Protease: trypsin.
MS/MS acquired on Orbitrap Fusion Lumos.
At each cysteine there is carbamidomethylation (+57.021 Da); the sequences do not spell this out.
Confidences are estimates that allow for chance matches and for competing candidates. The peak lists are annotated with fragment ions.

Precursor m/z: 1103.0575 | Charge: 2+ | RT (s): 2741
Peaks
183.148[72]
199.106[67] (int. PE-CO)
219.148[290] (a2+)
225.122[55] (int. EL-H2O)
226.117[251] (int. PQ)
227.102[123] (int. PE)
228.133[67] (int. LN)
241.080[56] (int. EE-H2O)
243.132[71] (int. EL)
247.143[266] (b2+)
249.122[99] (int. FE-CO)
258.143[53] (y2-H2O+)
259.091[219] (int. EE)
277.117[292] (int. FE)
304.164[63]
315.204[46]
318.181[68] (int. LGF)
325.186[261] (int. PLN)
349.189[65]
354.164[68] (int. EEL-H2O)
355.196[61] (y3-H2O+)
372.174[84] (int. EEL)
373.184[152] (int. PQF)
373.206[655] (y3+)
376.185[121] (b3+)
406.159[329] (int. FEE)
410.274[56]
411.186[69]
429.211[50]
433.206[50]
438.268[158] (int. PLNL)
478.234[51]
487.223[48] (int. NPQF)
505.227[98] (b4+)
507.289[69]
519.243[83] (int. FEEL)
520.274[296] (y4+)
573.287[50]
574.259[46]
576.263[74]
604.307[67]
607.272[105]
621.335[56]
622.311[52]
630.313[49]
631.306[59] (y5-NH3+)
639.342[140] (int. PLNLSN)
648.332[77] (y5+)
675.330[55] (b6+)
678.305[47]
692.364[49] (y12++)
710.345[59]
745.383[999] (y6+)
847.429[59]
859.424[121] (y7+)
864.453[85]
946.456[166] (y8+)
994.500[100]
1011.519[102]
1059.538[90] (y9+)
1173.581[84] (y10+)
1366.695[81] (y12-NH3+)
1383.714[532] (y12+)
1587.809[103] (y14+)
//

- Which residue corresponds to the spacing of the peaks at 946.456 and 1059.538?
  Difference 113.082, in line with leucine or isoleucine (L/I) (residue mass 113.084).

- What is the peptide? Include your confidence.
  VFEELGFPLNLSNPQFPEK
Estimated confidence: 0.99

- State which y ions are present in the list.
  y3, y4, y5, y6, y7, y8, y9, y10, y12 and y14.